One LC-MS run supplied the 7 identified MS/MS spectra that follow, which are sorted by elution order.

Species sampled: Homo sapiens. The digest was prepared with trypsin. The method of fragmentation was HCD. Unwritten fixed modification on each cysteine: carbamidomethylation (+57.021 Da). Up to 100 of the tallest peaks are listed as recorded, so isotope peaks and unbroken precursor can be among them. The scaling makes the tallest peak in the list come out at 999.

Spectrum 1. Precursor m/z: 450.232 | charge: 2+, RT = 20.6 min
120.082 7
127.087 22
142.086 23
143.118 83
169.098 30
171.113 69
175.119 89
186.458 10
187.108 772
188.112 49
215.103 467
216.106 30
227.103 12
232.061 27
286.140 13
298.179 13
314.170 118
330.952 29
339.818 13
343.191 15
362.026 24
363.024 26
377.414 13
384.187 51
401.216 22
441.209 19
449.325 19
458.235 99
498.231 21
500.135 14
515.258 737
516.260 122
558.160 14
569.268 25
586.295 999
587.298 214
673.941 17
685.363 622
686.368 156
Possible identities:
  DVVAGGPER [99%]
Assignments: 143.118 (internal VA-CO); 171.113 (internal VA); 175.119 (y1); 187.108 (a2); 188.112 (a2 iso1); 215.103 (b2); 216.106 (b2 iso1); 227.103 (internal PE); 314.170 (b3); 384.187 (y3-NH3); 401.216 (y3); 441.209 (y4-NH3); 458.235 (y4); 498.231 (y5-NH3); 515.258 (y5); 516.260 (y5 iso1); 569.268 (y6-NH3); 586.295 (y6); 587.298 (y6 iso1); 685.363 (y7); 686.368 (y7 iso1)

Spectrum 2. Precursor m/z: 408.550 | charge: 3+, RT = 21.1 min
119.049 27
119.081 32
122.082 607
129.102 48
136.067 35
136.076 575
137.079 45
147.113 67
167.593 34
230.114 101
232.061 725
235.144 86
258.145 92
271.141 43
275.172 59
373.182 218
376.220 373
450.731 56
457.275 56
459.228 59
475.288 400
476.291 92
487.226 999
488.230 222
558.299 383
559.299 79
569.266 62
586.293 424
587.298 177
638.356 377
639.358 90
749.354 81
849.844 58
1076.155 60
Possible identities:
  RSENVYVTQK [99%]
Assignments: 129.102 (y1-H2O); 136.076 (immonium Y); 137.079 (immonium Y iso1); 147.113 (y1); 230.114 (internal TQ); 258.145 (y2-NH3); 275.172 (y2); 373.182 (b3); 376.220 (y3); 457.275 (y4-H2O); 459.228 (a4); 475.288 (y4); 476.291 (y4 iso1); 487.226 (b4); 488.230 (b4 iso1); 558.299 (a5); 559.299 (a5 iso1); 569.266 (b5-NH3); 586.293 (b5); 587.298 (b5 iso1); 638.356 (y5); 639.358 (y5 iso1); 749.354 (b6)

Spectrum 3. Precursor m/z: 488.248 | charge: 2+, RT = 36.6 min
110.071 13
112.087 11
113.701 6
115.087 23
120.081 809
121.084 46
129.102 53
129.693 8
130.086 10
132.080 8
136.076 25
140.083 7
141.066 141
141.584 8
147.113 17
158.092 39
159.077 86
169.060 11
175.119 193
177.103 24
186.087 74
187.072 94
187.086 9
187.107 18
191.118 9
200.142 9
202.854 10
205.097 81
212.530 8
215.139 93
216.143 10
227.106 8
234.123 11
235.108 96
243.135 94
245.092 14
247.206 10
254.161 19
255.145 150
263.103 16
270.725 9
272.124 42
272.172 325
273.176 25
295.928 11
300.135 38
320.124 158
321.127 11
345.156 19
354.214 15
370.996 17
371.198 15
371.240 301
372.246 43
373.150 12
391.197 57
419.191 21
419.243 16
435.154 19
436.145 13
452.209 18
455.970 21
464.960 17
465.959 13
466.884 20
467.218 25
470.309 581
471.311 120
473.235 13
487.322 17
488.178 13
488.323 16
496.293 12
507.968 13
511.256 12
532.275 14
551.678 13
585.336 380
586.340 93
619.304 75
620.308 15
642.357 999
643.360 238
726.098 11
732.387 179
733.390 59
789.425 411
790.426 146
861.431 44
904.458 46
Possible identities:
  AN(deam)FGDVVPR [99%]
Assignments: 112.087 (immonium R-NH3); 120.081 (immonium F); 121.084 (immonium F iso1); 158.092 (y1-NH3); 159.077 (a2); 169.060 (b2-H2O); 175.119 (y1); 177.103 (internal FG-CO); 187.072 (b2); 205.097 (internal FG); 235.108 (internal N(deam)F-CO); 254.161 (y2-H2O); 255.145 (y2-NH3); 263.103 (internal N(deam)F); 272.124 (internal GDV); 272.172 (y2); 273.176 (y2 iso1); 320.124 (internal N(deam)FG); 321.127 (internal N(deam)FG iso1); 354.214 (y3-NH3); 371.240 (y3); 372.246 (y3 iso1); 373.150 (b4-H2O); 419.191 (internal FGDV); 435.154 (internal N(deam)FGD); 470.309 (y4); 471.311 (y4 iso1); 585.336 (y5); 586.340 (y5 iso1); 642.357 (y6); 643.360 (y6 iso1); 789.425 (y7); 790.426 (y7 iso1); 904.458 (y8)

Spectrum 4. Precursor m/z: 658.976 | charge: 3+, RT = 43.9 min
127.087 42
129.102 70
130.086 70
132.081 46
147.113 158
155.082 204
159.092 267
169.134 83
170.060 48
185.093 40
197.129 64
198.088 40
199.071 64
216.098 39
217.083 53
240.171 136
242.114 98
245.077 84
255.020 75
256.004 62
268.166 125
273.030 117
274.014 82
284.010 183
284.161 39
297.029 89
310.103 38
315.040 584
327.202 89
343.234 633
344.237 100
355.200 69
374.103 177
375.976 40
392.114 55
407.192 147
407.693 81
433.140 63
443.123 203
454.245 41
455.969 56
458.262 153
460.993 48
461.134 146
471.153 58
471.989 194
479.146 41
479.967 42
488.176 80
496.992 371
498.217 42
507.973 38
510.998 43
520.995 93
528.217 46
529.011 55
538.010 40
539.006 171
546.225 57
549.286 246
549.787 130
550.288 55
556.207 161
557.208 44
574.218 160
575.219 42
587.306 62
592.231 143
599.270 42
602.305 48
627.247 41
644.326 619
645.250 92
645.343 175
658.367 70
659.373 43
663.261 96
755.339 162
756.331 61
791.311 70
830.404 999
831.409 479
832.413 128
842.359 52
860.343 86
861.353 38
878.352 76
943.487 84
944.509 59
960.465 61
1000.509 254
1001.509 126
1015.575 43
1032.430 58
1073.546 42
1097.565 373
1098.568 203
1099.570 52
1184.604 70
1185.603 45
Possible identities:
  EDM(ox)SLAQSPGIWGEDPVK [99%]
Assignments: 127.087 (internal PG-CO); 129.102 (y1-H2O); 130.086 (y1-NH3); 147.113 (y1); 155.082 (internal PG); 159.092 (immonium W); 169.134 (internal PV-CO); 185.093 (internal SP); 197.129 (internal PV); 198.088 (internal QS-H2O); 216.098 (internal QS); 217.083 (a2); 242.114 (internal SPG); 245.077 (b2); 268.166 (internal PGI); 343.234 (y3); 344.237 (y3 iso1); 355.200 (internal SPGI); 374.103 (b3-H2O); 392.114 (b3); 407.192 (y7-NH3++); 407.693 (y7-NH3++ iso1); 454.245 (internal PGIW); 458.262 (y4); 461.134 (b4-H2O); 479.146 (b4); 488.176 (internal WGED); 549.286 (y10++); 549.787 (y10++ iso1); 550.288 (y10++ iso2); 574.218 (b5-H2O); 575.219 (b5-H2O iso1); 587.306 (y5); 592.231 (b5); 599.270 (b6-CH4SO); 644.326 (y6); 645.250 (b6-H2O); 663.261 (b6); 830.404 (y7); 831.409 (y7 iso1); 832.413 (y7 iso2); 860.343 (b8-H2O); 861.353 (b8-H2O iso1); 878.352 (b8); 943.487 (y8); 1000.509 (y9); 1001.509 (y9 iso1); 1032.430 (b10); 1097.565 (y10); 1098.568 (y10 iso1); 1099.570 (y10 iso2); 1184.604 (y11); 1185.603 (y11 iso1)

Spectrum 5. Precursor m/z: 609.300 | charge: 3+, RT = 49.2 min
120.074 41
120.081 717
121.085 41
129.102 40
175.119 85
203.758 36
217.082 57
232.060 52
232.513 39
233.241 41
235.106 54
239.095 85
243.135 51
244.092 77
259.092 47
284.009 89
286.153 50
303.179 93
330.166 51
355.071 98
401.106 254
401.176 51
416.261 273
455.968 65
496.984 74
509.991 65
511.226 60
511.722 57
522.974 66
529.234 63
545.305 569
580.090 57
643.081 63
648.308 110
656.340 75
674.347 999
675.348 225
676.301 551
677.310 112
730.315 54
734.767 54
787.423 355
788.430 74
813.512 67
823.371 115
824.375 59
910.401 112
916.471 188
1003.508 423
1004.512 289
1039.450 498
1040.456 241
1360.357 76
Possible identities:
  ERDQFFSELQ(deam)EIQR [90%]
Assignments: 120.081 (immonium F); 121.085 (immonium F iso1); 175.119 (y1); 217.082 (internal SE); 235.106 (internal FS); 243.135 (internal EL); 244.092 (internal DQ); 259.092 (internal Q(deam)E); 286.153 (b2); 303.179 (y2); 330.166 (internal SEL); 401.176 (b3); 416.261 (y3); 511.226 (b4-H2O); 529.234 (b4); 545.305 (y4); 648.308 (a5); 656.340 (y5-H2O); 674.347 (y5); 675.348 (y5 iso1); 676.301 (b5); 677.310 (b5 iso1); 787.423 (y6); 788.430 (y6 iso1); 823.371 (b6); 824.375 (b6 iso1); 910.401 (b7); 916.471 (y7); 1003.508 (y8); 1004.512 (y8 iso1); 1039.450 (b8); 1040.456 (b8 iso1)

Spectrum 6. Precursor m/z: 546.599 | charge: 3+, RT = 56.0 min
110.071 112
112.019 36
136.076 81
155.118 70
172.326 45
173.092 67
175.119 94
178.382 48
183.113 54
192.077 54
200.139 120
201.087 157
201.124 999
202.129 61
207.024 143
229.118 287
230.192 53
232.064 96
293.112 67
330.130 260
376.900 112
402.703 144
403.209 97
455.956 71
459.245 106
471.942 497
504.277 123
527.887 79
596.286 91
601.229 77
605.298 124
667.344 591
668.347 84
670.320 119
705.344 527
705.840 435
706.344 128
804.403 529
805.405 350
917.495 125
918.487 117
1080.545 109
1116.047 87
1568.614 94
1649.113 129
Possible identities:
  N(deam)LAEEYLHYLSER [99%]
Assignments: 110.071 (immonium H); 136.076 (immonium Y); 173.092 (internal AE-CO); 175.119 (y1); 201.087 (internal AE); 201.124 (a2); 202.129 (a2 iso1); 229.118 (b2); 293.112 (internal EY); 330.130 (internal AEE); 402.703 (y6++); 459.245 (y7++); 504.277 (y4); 605.298 (y9++); 667.344 (y5); 668.347 (y5 iso1); 705.344 (y11++); 705.840 (y11++ iso1); 706.344 (y11++ iso2); 804.403 (y6); 805.405 (y6 iso1); 1080.545 (y8)

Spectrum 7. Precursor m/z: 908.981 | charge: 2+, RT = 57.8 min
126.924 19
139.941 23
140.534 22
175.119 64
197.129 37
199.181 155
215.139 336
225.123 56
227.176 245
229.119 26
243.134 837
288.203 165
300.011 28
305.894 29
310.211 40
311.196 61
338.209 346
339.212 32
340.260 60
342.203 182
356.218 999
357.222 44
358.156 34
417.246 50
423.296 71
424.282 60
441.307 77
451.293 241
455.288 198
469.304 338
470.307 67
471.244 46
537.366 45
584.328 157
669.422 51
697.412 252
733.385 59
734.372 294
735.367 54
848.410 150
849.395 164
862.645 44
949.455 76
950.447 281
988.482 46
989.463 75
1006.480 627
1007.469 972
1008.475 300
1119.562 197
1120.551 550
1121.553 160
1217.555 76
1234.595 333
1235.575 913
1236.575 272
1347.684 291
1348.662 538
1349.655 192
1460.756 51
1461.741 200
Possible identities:
  ELLLLDLGTDSTQ(deam)ELR [99%]
Assignments: 175.119 (y1); 199.181 (internal LL-CO); 215.139 (a2); 225.123 (b2-H2O); 227.176 (internal LL); 229.119 (internal LD); 243.134 (b2); 288.203 (y2); 338.209 (b3-H2O); 339.212 (b3-H2O iso1); 340.260 (internal LLL); 342.203 (internal LLD); 356.218 (b3); 357.222 (b3 iso1); 417.246 (y3); 441.307 (a4); 451.293 (b4-H2O); 455.288 (internal LLLD); 469.304 (b4); 470.307 (b4 iso1); 669.422 (a6); 697.412 (b6); 734.372 (y6); 849.395 (y7); 950.447 (y8); 989.463 (y9-H2O); 1007.469 (y9); 1008.475 (y9 iso1); 1120.551 (y10); 1121.553 (y10 iso1); 1217.555 (y11-H2O); 1235.575 (y11); 1236.575 (y11 iso1); 1348.662 (y12); 1349.655 (y12 iso1); 1461.741 (y13)